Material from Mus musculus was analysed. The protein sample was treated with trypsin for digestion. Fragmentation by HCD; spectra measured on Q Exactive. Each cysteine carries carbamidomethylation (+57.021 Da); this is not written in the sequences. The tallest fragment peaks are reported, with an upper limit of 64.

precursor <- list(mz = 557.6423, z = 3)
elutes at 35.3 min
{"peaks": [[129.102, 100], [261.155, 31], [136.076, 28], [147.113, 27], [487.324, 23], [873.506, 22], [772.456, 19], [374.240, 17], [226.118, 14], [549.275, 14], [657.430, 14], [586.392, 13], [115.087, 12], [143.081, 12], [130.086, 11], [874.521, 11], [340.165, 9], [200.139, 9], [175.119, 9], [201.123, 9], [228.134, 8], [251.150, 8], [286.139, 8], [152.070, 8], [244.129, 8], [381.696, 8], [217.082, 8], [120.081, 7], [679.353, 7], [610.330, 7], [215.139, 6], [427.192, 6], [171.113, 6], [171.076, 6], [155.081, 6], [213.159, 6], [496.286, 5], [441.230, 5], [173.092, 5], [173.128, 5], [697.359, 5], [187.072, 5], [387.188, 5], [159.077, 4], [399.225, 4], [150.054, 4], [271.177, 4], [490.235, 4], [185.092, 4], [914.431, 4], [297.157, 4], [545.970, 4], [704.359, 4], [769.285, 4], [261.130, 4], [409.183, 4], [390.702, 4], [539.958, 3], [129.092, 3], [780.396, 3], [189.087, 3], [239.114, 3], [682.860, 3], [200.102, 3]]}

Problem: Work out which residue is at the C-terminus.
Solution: Lysine [K].

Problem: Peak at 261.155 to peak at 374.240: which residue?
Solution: gap=113.085; residue=leucine or isoleucine (L/I); residue mass=113.084

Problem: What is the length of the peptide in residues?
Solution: 17 residues.

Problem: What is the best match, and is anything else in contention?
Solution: {"AAKPGANSTTDAVLLNK": "confident, 99%"}

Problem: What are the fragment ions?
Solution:
a2	115.09
y1-H2O	129.10
y1-NH3	130.09
b2	143.08
y1	147.11
internal PG	155.08
internal DA-CO	159.08
internal ST-H2O	171.08
internal AV	171.11
internal DA	187.07
internal ST	189.09
internal AK	200.14
internal VL	213.16
internal TD	217.08
internal PGA	226.12
internal LN	228.13
y2-NH3	244.13
y2	261.16
b3	271.18
internal DAV	286.14
b7-NH3^2	297.16
y3	374.24
internal TDAV	387.19
b9-H2O^2	390.70
internal DAVL	399.23
internal PGANS	427.19
b10-H2O^2	441.23
y4	487.32
b6	496.29
y5	586.39
b7	610.33
y6	657.43
b8-H2O	679.35
b8	697.36
y7	772.46
b9-H2O	780.40
y8	873.51

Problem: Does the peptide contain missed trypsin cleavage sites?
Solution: None were missed.

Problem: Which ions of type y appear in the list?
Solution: y1, y2, y3, y4, y5, y6, y7 and y8.

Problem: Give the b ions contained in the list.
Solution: b2, b3, b6, b7 and b8.

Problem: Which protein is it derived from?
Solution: Inositol 1,4,5-trisphosphate-gated calcium channel ITPR1 (Itpr1, P11881), residues 75 to 91.